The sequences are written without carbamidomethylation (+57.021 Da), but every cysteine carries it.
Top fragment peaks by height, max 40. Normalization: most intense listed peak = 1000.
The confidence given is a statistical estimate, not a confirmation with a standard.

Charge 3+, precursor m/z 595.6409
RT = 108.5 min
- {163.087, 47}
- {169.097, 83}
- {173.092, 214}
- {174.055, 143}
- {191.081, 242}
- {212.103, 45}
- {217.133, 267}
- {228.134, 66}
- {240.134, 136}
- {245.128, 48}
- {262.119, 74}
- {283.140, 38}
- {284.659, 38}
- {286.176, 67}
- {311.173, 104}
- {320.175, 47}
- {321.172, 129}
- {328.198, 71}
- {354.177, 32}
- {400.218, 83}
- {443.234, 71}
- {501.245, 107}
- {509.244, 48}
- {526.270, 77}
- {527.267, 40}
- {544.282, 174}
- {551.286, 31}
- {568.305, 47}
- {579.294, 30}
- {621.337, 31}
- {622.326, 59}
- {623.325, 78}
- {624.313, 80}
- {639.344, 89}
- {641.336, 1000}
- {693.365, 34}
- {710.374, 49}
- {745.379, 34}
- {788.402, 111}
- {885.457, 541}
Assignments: y4 (443.234), y5 (544.282), y6 (641.336), y6^2+ (321.172), y7 (788.402), y8 (885.457), b2 (173.092), b3 (286.176), b4 (400.218), b6 (568.305), b7 (639.344), b8 (710.374), y5-H2O (526.270), y6-H2O (623.325), y6-NH3 (624.313), b6-NH3 (551.286), b7-H2O (621.337), internal PA (169.097), internal NP (212.103), internal PF-CO (217.133), internal LN (228.134), internal PAA (240.134), internal PF (245.128), internal AW(kyn) (262.119), internal NPA (283.140), internal PAAA (311.173), internal NPAA (354.177), internal PAAAW(kyn) (501.245)
Proposed peptides:
- TALNPAAAW(kyn)PFPTGNRP (90%)
PTMs: oxidation to kynurenine on W9
Elemental formula: C81H121N23O23
Intensity explained: 82%
Bonds covered: 11 of 16
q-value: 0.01
Taxon: Cupriavidus metallidurans
Measured neutral mass: 1783.901 Da

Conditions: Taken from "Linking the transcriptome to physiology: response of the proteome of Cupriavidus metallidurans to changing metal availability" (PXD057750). Species: Cupriavidus metallidurans CH34. Sample conditions: medium: Tris-buffered mineral salt medium with sodium gluconate. The digest was prepared with trypsin. Mass spectrometer: Orbitrap Exploris 480. Fragmentation method: HCD.